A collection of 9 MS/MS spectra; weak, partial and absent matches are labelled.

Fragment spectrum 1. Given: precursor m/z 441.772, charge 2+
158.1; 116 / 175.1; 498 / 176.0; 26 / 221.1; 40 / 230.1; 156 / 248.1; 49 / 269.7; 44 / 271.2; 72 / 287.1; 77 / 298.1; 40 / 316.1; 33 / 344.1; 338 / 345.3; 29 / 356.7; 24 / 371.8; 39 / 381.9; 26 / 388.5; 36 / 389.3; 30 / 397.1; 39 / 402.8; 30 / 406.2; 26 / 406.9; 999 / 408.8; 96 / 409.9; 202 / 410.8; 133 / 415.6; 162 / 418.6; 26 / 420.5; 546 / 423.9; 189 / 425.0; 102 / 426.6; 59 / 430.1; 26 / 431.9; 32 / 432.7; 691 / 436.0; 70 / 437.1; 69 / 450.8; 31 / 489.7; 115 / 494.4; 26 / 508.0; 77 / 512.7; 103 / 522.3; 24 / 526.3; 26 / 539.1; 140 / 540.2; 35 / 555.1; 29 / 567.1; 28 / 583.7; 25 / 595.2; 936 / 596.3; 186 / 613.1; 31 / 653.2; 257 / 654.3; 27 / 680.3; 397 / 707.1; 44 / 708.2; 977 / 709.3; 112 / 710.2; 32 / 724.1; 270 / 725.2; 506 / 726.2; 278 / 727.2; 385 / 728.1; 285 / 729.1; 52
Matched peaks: 175.1 = y1, 539.1 = y5, 287.1 = b1, 344.1 = b2, 595.2 = b5, 708.2 = b6, 158.1 = y1-NH3, 316.1 = a2, 432.7 = precursor-H2O^2, 540.2 = y5+i, 709.3 = b6+i
Sequences that fit:
- (+229.16)-GGPPGLR [tentative]
Measured neutral mass: 881.529 Da

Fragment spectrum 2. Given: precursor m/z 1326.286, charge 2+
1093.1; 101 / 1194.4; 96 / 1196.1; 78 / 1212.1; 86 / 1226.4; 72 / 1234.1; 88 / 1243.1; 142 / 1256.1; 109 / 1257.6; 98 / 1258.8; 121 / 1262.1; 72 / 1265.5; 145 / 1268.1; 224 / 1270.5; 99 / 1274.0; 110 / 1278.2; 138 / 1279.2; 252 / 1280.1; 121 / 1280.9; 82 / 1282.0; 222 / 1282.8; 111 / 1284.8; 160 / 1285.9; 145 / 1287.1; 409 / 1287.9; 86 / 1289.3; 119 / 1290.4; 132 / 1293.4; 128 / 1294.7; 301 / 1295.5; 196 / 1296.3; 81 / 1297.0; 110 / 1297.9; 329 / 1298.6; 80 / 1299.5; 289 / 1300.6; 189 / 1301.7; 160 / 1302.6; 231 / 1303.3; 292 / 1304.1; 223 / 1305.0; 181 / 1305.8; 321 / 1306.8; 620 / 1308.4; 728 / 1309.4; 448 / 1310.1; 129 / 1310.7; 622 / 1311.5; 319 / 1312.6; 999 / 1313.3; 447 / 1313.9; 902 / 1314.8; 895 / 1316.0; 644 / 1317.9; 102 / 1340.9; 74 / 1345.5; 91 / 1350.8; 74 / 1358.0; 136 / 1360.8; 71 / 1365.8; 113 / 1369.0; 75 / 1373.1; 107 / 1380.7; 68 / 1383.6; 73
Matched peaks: no ion series assigned
Sequences that fit: none found
Measured neutral mass: 2650.557 Da

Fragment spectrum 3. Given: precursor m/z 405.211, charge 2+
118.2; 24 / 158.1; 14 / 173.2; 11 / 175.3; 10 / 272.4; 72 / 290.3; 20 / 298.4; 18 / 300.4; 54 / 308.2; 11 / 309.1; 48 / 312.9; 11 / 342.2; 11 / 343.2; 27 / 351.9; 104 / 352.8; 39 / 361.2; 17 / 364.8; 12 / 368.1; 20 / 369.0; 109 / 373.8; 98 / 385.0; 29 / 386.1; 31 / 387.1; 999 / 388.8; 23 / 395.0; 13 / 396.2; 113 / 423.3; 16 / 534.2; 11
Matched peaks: no ion series assigned
Sequences that fit: no reliable match
Measured neutral mass: 808.407 Da

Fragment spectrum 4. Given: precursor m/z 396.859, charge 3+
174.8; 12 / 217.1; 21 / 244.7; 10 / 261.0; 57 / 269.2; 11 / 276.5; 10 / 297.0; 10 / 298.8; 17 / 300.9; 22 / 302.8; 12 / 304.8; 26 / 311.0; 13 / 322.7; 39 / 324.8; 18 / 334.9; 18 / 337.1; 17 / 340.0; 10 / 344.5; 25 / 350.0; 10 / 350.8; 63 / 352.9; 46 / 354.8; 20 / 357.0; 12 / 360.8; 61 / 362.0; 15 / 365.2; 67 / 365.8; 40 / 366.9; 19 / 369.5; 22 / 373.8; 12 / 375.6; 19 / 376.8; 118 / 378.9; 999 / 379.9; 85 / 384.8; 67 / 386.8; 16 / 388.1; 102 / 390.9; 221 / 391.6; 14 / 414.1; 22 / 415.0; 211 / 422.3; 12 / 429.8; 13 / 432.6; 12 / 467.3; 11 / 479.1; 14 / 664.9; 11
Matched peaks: no ion series assigned
Sequences that fit: unassigned
Measured neutral mass: 1187.555 Da

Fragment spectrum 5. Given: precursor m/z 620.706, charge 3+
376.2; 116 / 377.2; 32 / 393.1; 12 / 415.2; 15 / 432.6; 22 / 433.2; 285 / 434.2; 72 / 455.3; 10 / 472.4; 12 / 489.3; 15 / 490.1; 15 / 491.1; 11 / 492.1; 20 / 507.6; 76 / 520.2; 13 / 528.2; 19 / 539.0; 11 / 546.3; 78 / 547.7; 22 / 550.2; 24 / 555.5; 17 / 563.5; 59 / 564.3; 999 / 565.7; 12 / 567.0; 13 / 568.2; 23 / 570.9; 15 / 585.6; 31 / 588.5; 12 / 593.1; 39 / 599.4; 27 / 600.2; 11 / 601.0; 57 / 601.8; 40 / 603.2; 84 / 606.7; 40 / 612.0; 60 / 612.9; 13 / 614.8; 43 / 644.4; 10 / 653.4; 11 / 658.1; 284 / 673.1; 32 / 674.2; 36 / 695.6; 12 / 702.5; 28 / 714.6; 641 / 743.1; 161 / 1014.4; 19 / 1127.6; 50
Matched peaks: 376.2 = y1, 433.2 = y2, 546.3 = y3, 674.2 = y10^2, 658.1 = b10^2, 714.6 = b11^2, 743.1 = b12^2, 377.2 = y1+i, 434.2 = y2+i
Sequences that fit:
- (+229.16)-NGLTMVVQELLGK(+229.16) [fair]
Measured neutral mass: 1859.096 Da

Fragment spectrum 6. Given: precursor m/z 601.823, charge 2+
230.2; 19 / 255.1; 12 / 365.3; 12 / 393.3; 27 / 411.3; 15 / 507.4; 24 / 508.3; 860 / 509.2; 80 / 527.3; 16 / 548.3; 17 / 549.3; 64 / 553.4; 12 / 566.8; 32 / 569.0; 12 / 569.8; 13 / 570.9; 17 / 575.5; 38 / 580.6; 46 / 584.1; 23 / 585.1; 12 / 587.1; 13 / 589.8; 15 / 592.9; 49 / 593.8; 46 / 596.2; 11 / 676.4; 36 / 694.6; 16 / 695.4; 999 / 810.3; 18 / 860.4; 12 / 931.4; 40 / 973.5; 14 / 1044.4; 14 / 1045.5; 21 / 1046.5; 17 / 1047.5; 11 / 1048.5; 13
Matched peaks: 695.4 = y7, 393.3 = b1, 508.3 = b2, 676.4 = b4, 931.4 = b7, 592.9 = precursor-H2O^2, 509.2 = b2+i
Sequences that fit:
- (+229.16)-YDPAPSAPR [fair]
Measured neutral mass: 1201.631 Da

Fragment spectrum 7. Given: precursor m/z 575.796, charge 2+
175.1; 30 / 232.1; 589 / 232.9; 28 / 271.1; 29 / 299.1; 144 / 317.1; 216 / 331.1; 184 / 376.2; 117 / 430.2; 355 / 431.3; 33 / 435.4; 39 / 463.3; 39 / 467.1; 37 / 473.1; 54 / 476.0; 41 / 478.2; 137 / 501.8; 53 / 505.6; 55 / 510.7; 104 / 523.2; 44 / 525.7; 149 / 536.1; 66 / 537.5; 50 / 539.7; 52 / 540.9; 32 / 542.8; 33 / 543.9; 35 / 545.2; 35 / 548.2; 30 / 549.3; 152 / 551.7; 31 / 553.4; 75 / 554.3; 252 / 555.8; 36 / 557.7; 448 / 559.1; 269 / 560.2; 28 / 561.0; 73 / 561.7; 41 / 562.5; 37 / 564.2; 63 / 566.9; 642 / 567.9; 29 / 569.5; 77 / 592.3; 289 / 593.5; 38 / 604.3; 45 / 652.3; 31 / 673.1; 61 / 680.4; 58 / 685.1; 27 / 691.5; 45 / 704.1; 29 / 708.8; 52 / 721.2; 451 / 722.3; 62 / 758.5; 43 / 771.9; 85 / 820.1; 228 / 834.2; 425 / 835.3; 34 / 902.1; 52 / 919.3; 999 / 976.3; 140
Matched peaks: no ion series assigned
Sequences that fit: no peptide assigned
Measured neutral mass: 1149.577 Da

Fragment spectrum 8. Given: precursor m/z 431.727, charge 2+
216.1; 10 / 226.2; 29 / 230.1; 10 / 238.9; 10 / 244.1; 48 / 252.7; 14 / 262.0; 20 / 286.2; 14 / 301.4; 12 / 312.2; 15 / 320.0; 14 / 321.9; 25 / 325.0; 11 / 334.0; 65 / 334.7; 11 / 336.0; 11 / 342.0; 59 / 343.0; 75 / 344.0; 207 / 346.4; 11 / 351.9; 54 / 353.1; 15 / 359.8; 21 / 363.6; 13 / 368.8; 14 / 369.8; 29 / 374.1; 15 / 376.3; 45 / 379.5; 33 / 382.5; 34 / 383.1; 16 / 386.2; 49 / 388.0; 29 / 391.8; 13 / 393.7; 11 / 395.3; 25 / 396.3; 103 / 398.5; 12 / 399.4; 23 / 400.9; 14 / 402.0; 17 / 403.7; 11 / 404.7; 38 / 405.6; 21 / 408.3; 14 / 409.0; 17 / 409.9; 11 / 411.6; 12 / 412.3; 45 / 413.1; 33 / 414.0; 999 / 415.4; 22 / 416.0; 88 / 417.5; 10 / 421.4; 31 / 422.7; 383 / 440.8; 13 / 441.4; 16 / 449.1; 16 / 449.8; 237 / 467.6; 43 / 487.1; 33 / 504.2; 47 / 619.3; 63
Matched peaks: no ion series assigned
Sequences that fit: unassigned
Measured neutral mass: 861.439 Da

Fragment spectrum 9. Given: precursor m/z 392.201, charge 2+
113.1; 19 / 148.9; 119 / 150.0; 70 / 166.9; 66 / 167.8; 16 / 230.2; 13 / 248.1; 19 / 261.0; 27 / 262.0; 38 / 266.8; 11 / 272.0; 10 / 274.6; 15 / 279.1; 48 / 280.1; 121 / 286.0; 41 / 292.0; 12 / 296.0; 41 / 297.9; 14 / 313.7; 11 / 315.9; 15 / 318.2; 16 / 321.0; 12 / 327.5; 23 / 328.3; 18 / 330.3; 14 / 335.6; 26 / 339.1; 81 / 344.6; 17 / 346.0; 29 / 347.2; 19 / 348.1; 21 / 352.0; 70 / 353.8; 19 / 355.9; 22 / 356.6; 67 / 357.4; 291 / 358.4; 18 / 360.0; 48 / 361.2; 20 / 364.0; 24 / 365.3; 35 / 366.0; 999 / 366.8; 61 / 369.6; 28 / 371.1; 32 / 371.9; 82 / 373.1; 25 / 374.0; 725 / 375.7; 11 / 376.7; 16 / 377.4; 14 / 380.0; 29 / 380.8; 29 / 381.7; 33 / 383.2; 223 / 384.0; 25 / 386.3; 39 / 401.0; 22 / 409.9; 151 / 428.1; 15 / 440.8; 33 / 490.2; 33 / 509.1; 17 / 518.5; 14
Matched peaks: no ion series assigned
Sequences that fit: unidentified
Measured neutral mass: 782.387 Da

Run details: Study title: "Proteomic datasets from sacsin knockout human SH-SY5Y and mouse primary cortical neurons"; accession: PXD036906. The biological material was derived from Mus musculus. The proteins underwent trypsin digestion. The technique used to fragment the peptides was CID. Fragment masses are of low resolution, good to about 0.5 m/z.